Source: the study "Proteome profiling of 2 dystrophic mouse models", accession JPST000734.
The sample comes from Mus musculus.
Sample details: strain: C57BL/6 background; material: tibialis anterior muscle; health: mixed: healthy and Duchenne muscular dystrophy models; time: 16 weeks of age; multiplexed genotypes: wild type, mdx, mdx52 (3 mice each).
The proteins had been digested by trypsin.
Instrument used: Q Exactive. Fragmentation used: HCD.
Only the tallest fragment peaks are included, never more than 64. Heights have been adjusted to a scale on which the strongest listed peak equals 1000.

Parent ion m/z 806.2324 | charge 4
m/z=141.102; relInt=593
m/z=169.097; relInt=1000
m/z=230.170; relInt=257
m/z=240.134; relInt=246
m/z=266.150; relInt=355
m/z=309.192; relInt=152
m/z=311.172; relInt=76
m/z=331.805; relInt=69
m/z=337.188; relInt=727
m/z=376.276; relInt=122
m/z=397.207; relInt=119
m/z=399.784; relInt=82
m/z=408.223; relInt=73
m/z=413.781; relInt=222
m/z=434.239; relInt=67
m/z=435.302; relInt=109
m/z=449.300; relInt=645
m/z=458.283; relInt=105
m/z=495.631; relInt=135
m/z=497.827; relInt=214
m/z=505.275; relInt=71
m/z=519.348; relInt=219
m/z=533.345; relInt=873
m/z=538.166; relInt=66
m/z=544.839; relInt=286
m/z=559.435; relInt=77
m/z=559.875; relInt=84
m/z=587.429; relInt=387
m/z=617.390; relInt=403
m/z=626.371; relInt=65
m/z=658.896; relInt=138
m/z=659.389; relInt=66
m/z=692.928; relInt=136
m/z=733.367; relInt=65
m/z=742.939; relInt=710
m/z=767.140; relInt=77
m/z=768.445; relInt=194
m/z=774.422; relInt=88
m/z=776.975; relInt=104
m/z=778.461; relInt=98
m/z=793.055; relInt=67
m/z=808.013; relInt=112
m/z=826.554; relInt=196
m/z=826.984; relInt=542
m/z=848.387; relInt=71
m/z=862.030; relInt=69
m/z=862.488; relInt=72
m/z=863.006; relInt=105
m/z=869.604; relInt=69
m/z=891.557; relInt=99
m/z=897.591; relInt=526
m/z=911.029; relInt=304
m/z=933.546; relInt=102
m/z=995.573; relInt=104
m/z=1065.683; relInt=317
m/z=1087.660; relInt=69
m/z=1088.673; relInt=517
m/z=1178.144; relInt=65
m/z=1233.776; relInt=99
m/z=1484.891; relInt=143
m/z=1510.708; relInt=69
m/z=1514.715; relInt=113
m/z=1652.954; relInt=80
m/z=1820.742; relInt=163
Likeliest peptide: [TMT6plex]-K[TMT6plex]PAAAPAPAPAPAPAPAK[Succinyl]PK[TMT6plex]EEK[TMT6plex]
Estimated confidence: probable, 90%
Mods: a TMT 6/10/11-plex tag on the N-terminus, a TMT 6/10/11-plex tag on K1, succinylation on K18, a TMT 6/10/11-plex tag on K20 and a TMT 6/10/11-plex tag on K23 | Elemental formula: C137[13C]16H249N31[15N]4O39 | Matched intensity: 79% | Bond coverage: 13 of 22 | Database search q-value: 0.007 | Protein match: Myosin light chain 1/3, skeletal muscle isoform (Myl1, P05977) | Residues: 9-31 | Species: Mus musculus | Observed mass: 3220.900 Da | Order not shown by the fragments: P2-A4, P8-A9, P10-A11, P12-A13, P16-A17, P19-E22
Identified fragments: internal-PA (169.097), b7^2 (533.345), internal-APAP (337.188), y8^2 (742.939), b5^2 (449.300), internal-PA-CO (141.102), y10^2 (826.984), b5 (897.591), y5 (1088.673), b9^2 (617.390), b1 (587.429), internal-PAP (266.150), b7 (1065.683), y12^2 (911.029), y5^2 (544.839), intact tag (230.170), internal-PAA (240.134), b4^2 (413.781), b6^2 (497.827), b4 (826.554), y6^2 (658.896), b11-NH3^2 (692.928), y8^3 (495.631), y1 (376.276), internal-PAK[Succinyl] (397.207), b9 (1233.776), y9^2 (778.461), y10 (1652.954), a1 (559.435), internal-PAAA (311.172), internal-PAAAP (408.223), internal-PAPAPA (505.275), a5 (869.604), internal-PAPAP (434.239), y6^2 M+1 (659.389)